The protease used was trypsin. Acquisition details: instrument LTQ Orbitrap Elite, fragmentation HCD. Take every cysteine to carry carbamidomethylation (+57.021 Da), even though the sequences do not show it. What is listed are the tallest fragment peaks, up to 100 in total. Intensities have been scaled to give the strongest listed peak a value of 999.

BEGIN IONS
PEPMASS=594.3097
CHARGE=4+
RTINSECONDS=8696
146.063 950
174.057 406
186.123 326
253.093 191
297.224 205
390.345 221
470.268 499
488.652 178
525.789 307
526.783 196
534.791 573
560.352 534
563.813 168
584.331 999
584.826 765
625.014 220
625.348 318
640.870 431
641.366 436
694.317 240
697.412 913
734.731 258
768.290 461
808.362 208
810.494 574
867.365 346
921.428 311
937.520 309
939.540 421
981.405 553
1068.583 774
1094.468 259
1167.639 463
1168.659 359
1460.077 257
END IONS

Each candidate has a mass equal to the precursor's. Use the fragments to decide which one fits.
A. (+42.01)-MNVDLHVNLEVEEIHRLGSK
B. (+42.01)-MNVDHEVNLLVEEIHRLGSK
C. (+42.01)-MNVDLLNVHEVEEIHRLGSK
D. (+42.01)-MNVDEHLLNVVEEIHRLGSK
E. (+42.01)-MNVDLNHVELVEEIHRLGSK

(B)
Matched b and y fragment ions: 11 for A, 15 for B, 11 for C, 12 for D and 12 for E.

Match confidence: 0.99
What each peak is: 560.352 [y5], 697.412 [y6], 810.494 [y7], 939.540 [y8], 470.268 [y8++], 1068.583 [y9], 534.791 [y9++], 1167.639 [y10], 584.331 [y10++], 640.870 [y11++], 625.014 [y16+++], 174.057 [b1], 768.290 [b6], 867.365 [b7], 981.405 [b8], 525.789 [y9-H2O++], 146.063 [a1], 253.093 [DH internal], 625.348 [y16+++ 13C], 641.366 [y11++ 13C]